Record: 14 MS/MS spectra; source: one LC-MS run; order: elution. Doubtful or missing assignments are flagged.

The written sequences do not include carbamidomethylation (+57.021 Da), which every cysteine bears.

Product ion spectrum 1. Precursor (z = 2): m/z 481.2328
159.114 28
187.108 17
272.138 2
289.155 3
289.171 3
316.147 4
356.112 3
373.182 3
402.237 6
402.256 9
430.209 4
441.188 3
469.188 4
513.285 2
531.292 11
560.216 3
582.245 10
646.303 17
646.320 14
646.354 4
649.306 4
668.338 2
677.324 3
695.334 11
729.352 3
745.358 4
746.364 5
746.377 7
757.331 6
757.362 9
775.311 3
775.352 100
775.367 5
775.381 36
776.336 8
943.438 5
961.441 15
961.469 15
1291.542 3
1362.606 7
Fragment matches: none made
Peptide: no peptide assigned

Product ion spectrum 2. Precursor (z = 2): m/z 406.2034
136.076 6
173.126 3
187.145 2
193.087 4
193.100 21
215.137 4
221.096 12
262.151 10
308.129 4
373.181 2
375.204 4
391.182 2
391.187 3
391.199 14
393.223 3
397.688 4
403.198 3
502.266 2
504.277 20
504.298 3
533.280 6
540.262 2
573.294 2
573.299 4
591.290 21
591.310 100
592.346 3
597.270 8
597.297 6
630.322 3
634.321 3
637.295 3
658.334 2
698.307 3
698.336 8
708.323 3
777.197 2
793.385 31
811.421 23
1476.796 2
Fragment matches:
262.151 → y2
391.199 → y3
504.277 → y4
591.310 → y5
221.096 → b2
308.129 → b3
637.295 → b6
373.181 → y3-H2O
573.299 → y5-H2O
403.198 → b4-H2O
193.100 → a2
397.688 → parent-NH3(2+)
136.076 → imm Y
Peptide: GYSLESR
Posterior probability: 0.80

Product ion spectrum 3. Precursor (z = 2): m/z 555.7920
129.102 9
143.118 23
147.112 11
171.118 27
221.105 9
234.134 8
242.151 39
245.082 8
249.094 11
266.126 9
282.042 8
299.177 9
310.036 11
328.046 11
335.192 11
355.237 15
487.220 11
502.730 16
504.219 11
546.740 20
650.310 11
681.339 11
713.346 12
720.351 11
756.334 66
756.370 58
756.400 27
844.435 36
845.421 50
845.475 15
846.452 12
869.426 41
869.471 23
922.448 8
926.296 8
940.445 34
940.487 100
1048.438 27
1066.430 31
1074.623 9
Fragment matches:
147.112 → y1
335.192 → y3
869.426 → y8
940.487 → y9
242.151 → b3
355.237 → b4
129.102 → y1-H2O
922.448 → y9-H2O
143.118 → a2
Peptide: GIAINSGYTSK
Posterior probability: 0.70

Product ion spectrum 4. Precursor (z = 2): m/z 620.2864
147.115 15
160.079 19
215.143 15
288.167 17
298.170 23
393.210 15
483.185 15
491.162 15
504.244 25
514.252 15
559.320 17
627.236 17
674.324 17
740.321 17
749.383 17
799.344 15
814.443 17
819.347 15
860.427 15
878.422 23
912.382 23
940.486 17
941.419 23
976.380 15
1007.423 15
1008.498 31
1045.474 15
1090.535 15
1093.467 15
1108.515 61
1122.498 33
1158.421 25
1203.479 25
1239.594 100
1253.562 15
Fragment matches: none made
Peptide: none found

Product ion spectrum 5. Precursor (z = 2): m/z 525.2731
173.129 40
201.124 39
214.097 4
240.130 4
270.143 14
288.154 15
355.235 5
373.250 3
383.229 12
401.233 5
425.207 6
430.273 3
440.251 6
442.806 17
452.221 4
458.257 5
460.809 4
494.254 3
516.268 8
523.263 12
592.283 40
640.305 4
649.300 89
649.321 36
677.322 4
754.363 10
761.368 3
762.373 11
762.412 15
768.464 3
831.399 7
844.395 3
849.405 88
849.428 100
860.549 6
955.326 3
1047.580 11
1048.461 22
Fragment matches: none made
Peptide: none found

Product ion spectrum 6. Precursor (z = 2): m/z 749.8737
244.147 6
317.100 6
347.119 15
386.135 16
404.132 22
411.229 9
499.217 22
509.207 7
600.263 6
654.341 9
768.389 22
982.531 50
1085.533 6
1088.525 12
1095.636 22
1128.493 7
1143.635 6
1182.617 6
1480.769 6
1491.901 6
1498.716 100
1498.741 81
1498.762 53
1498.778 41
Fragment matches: none made
Peptide: unassigned

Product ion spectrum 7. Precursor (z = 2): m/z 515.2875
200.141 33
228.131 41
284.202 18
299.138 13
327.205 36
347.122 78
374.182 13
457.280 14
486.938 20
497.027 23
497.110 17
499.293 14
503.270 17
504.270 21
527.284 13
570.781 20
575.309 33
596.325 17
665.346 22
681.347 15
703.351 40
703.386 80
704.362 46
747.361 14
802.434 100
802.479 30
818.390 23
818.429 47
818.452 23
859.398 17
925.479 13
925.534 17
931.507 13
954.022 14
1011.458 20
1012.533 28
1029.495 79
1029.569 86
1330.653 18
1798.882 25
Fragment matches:
504.270 → y4
575.309 → y5
703.386 → y6
802.434 → y7
228.131 → b2
327.205 → b3
200.141 → a2
Peptide: NLVQADLTR
Posterior probability: 0.65

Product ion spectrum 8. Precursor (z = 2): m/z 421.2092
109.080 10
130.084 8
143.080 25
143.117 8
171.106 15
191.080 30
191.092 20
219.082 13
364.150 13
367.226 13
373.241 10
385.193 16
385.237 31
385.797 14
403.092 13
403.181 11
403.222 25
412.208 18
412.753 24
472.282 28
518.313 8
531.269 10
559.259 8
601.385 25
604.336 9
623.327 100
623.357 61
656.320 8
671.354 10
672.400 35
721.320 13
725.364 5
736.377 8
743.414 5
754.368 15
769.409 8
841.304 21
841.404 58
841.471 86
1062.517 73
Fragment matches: none made
Peptide: not identified

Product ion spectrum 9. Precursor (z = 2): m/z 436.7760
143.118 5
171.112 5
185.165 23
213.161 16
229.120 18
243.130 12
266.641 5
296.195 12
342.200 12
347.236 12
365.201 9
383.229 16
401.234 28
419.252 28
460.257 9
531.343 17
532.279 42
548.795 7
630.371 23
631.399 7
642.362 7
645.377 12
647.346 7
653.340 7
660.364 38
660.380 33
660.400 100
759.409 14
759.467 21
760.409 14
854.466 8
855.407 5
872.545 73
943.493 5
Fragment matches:
347.236 → y3
531.343 → y5
660.400 → y6
759.467 → y7
213.161 → b2
342.200 → b3
185.165 → a2
872.545 → parent
Peptide: LVEALSLK
Posterior probability: 0.60

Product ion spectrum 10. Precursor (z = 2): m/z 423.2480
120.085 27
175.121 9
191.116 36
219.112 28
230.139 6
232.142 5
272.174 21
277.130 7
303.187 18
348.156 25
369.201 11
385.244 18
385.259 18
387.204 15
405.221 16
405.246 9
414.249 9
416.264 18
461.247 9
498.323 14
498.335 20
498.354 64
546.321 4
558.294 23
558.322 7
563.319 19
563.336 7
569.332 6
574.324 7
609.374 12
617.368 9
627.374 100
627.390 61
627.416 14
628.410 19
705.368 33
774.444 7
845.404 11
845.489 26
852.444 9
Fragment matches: none made
Peptide: unknown

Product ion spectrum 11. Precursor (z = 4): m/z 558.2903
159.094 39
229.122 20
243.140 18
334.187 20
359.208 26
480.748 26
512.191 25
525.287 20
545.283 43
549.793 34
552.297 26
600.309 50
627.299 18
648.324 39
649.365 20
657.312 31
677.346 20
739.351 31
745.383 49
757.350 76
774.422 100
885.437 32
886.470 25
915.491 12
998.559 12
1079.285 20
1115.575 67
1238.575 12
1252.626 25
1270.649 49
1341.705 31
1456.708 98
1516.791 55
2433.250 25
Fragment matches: none made
Peptide: unidentified

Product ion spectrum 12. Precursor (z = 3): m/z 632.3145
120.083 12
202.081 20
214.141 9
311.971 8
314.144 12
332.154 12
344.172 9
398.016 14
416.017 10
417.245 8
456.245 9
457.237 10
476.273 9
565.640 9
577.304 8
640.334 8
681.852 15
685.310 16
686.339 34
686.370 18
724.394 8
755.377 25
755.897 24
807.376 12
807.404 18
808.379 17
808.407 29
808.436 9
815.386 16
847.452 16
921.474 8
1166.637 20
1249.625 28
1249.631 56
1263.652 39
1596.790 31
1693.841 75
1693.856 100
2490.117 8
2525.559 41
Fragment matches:
1249.625 → y11
681.852 → y12(2+)
755.377 → y13(2+)
1596.790 → y14
1693.856 → y15
202.081 → b2
344.172 → y6-H2O(2+)
120.083 → imm F
Peptide: SNPSFLPSGFRDELNSK
Posterior probability: 0.80

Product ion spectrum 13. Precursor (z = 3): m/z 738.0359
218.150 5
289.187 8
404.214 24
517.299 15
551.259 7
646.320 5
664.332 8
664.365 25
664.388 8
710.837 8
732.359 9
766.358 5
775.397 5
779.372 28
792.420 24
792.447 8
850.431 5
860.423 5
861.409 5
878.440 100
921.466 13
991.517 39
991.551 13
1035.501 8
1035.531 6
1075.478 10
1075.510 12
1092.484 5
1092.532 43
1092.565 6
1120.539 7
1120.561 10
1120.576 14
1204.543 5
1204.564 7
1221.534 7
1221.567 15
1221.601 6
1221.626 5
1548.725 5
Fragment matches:
218.150 → y2
289.187 → y3
551.259 → b5
664.332 → b6
779.372 → b7
878.440 → b8
991.517 → b9
1120.561 → b10
646.320 → b12(2+)
710.837 → b13(2+)
1548.725 → b14
860.423 → b8-H2O
861.409 → b8-NH3
766.358 → b14-NH3(2+)
1092.565 → a10
Peptide: LGEHNIDVLEGNEQFINAAK at M+1
Posterior probability: 0.90
Formula: C96H151N27O33
Matched intensity: 45%
Order taken from the database: L1-N5, G11-N12, F15-N17, A19-K20

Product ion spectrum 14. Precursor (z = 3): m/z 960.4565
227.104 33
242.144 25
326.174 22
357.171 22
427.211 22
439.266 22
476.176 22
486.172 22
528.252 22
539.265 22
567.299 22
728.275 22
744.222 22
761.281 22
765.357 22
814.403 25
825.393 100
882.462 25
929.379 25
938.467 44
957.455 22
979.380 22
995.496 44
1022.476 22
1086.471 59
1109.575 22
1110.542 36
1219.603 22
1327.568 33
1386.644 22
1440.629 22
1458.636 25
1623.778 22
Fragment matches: none made
Peptide: no peptide assigned

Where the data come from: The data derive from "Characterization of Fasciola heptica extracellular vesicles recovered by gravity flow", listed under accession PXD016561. The sample was obtained from Fasciola hepatica. Sample conditions: material: extracellular vesicles from excretory-secretory products; time: adult stage, 5 h culture; extract: gravity flow dialysis isolation. Proteolysis was carried out with trypsin.